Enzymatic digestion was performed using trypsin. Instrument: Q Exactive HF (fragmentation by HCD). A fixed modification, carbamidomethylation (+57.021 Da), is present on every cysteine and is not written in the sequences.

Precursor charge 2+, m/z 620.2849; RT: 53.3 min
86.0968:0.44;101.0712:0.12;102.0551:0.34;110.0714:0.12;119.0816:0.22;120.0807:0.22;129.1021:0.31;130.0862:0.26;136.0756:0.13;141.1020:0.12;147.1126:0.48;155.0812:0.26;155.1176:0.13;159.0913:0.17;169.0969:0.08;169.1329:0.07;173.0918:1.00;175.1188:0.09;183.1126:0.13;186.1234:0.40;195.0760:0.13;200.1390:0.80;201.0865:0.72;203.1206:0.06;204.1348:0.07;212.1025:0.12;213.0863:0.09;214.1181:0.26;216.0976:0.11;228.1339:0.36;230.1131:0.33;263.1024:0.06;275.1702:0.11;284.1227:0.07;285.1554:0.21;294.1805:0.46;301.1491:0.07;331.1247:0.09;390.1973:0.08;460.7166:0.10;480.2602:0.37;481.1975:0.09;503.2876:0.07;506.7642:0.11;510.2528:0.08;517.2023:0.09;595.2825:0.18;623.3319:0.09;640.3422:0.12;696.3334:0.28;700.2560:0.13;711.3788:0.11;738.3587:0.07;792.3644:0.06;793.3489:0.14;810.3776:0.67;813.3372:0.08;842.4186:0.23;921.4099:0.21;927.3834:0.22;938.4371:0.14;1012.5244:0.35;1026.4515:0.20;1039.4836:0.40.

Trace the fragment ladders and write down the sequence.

Precursor m/z = 620.2849, charge = 2+, neutral mass = 1238.555 Da.

In the y series, reading runs from the C-terminus and begins at water plus a proton (19.018):
y1 147.1126: +128.0948 = K
y2 294.1805: +147.0679 = F
y3 480.2602: +186.0797 = W
y4 595.2825: +115.0223 = D
y5 696.3334: +101.0509 = T
y6 810.3776: +114.0442 = N
y7 938.4371: +128.0595 = Q
y8 1039.4836: +101.0465 = T
The whole peptide (MH+) lies 200.08 above the last y ion, matching a gap that may be A + E (this step gives no order)

So far the sequence reads {200.08}TQNTDWFK, with masses in place of the unread parts.

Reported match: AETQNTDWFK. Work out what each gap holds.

200.08: AE, 200.080 by calculation
The whole peptide comes to 1238.557 Da, against 1238.555 measured.

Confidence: 99%
Peaks accounted for: y1 (147.1126), y2 (294.1805), y3 (480.2602), y4 (595.2825), y5 (696.3334), y6 (810.3776), y7 (938.4371), y8 (1039.4836), b2 (201.0865), y1-H2O (129.1021), y1-NH3 (130.0862), y6-H2O (792.3644), y6-NH3 (793.3489), y7-NH3 (921.4099), y7-H2O 2+ (460.7166), b3-H2O (284.1227), a2 (173.0918), internal TQ-H2O (212.1025), internal NT (216.0976), internal TQ (230.1131), internal NTD (331.1247), internal NTDW (517.2023), immonium Q (101.0712), immonium E (102.0551), immonium F (120.0807), immonium W (159.0913)